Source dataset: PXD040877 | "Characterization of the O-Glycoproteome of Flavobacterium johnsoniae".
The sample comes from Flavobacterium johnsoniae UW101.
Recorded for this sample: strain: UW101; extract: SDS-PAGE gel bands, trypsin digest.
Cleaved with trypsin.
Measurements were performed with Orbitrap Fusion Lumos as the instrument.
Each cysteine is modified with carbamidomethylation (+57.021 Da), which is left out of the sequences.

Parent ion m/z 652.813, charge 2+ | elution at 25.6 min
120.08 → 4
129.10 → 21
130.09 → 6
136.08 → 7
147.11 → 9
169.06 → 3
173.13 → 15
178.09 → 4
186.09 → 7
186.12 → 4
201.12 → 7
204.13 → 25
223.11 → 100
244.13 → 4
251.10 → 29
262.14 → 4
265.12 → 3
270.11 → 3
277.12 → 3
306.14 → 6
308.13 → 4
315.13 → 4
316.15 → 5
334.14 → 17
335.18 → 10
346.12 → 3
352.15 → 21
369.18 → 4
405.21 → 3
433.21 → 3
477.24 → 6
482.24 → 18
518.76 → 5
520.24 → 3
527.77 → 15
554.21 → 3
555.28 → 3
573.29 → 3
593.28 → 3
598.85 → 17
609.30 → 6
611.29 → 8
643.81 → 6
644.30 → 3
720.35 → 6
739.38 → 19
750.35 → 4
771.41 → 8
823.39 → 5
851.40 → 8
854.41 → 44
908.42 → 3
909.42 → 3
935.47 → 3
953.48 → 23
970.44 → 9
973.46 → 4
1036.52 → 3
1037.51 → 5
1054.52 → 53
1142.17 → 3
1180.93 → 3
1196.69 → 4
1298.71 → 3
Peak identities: 147.11 (y1 +K) | 204.13 (y2 +G) | 335.18 (y3 +M) | 482.24 (y4 +F) | 611.29 (y5 +E) | 306.14 (y5 2+) | 739.38 (y6 +K) | 854.41 (y7 +D) | 953.48 (y8 +V) | 477.24 (y8 2+) | 1054.52 (y9 +T) | 527.77 (y9 2+) | 609.30 (y10 2+ +Y) | 251.10 (b2 +SY) | 352.15 (b3 +T) | 823.39 (b7) | 129.10 (y1-H2O) | 130.09 (y1-NH3) | 186.12 (y2-H2O) | 593.28 (y5-H2O) | 935.47 (y8-H2O) | 1036.52 (y9-H2O) | 518.76 (y9-H2O 2+) | 334.14 (b3-H2O) | 433.21 (b4-H2O) | 223.11 (a2) | 643.81 (precursor-H2O 2+) | 644.30 (precursor-NH3 2+) | 173.13 (int. TV-CO) | 201.12 (int. TV) | 244.13 (int. DK) | 265.12 (int. YT) | 277.12 (int. EF) | 316.15 (int. TVD) | 405.21 (int. KEF) | 520.24 (int. DKEF) | 120.08 (F immonium) | 136.08 (Y immonium)
ID: SYTVDKEFMGK - 99%
Mods: none
Formula: C58H89N13O19S
Calculated monoisotopic mass: 1303.6118 Da
Explained intensity: 81%
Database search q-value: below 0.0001
Taxon: Flavobacterium johnsoniae